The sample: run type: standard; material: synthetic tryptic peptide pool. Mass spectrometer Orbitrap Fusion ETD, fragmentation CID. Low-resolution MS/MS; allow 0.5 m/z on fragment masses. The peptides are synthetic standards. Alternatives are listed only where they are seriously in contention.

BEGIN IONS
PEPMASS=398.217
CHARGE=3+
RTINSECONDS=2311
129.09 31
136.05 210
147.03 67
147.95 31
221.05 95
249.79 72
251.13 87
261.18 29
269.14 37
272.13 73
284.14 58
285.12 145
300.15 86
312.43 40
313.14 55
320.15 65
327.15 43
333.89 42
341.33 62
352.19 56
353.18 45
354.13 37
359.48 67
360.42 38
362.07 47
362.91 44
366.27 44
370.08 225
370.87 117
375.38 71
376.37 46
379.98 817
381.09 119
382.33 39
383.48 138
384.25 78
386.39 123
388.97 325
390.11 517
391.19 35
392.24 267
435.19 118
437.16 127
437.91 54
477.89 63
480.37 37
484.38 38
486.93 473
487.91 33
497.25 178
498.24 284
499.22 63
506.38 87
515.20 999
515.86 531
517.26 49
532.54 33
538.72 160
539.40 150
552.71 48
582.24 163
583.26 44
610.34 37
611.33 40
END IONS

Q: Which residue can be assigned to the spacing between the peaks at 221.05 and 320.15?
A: Measured gap 99.10 versus residue mass 99.07: a match to valine (V).

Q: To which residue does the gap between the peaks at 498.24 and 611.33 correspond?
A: For a gap of 113.09, the match is leucine or isoleucine (L/I), with residue mass 113.08.

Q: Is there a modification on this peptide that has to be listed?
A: Modifications to report: none.

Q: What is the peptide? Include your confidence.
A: YGVDFLTLHK (prob. 99%)

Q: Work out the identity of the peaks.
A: 515.20 [y9++] | 379.98 [y6++] | 486.93 [y8++] | 498.24 [y4+] | 392.24 [precursor-H2O+++] | 136.05 [Imm-Y] | 582.24 [b5+] | 437.16 [y7++] | 435.19 [b4+] | 221.05 [b2+] | 506.38 [y9-H2O++] | 147.03 [y1+] | 320.15 [b3+] | 499.22 [y4+ 13C] | 284.14 [y2+] | 583.26 [b5+ 13C] | 611.33 [y5+]

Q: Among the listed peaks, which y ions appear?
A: y1, y2, y4, y5, y6, y7, y8 and y9.

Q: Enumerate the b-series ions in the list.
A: b2, b3, b4 and b5.

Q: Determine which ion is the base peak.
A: Ion y9++ is the peak at m/z 515.20: the last 9 residues (GVDFLTLHK), charge 2+.